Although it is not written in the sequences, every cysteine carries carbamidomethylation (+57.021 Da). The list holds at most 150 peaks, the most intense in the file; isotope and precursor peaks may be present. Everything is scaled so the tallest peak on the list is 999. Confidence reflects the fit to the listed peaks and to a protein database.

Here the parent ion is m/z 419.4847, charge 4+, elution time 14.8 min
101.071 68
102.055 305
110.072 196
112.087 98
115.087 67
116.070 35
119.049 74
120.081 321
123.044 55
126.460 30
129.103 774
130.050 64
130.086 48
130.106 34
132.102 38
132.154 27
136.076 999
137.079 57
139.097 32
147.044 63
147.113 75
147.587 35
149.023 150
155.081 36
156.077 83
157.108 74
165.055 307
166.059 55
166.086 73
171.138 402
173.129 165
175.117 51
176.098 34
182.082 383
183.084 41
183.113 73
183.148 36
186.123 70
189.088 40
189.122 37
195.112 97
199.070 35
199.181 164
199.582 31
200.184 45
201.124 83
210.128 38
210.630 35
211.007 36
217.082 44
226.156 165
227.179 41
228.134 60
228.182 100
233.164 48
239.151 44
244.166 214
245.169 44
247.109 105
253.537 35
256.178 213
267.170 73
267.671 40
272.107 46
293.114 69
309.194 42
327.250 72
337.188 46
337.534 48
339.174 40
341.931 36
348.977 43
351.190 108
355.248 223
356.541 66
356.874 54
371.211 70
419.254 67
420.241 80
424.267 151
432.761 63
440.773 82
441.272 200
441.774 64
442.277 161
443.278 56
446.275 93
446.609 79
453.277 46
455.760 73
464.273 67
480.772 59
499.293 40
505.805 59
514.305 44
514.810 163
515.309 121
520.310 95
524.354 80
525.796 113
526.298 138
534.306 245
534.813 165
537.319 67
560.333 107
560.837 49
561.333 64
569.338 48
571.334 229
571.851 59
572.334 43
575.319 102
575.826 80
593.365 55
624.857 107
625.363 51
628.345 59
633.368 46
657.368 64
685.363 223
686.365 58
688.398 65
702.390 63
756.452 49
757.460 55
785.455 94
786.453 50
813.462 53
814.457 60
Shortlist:
1) RVVSEGGKPKVQVEY 99%
Chemical formula: C74H123N21O23 | Error: -0.2 ppm | Explained intensity: 32% | Bonds covered: 9 of 14 | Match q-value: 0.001 | Source protein: Heat shock-related 70 kDa protein 2 (HSPA2, P54652) | Protein positions: 94-108 | Taxon: Homo sapiens | Order taken from the database: R1-V2, S4-G6, K10-V11, V13-E14
Explained peaks:
182.082  y1
256.178  b2
355.248  b3
628.345  b6
685.363  b7
813.462  b8
455.760  b9(2+)
569.338  b11(2+)
633.368  b12(2+)
293.114  y2-H2O
239.151  b2-NH3
120.081  b2-NH3(2+)
424.267  b4-H2O
560.333  b11-H2O(2+)
624.857  b12-NH3(2+)
228.182  a2
327.250  a3
657.368  a7
101.071  immonium Q
102.055  immonium E
112.087  immonium R-NH3
136.076  immonium Y
137.079  immonium Y iso1
183.084  y1 iso1
560.837  b11-H2O(2+) iso1
561.333  b11-H2O(2+) iso2
625.363  b12-NH3(2+) iso1
686.365  b7 iso1

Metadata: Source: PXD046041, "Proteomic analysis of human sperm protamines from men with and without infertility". The biological material was derived from Homo sapiens. Enzyme used for proteolysis: chymotrypsin. Source instrument: Orbitrap Fusion Lumos.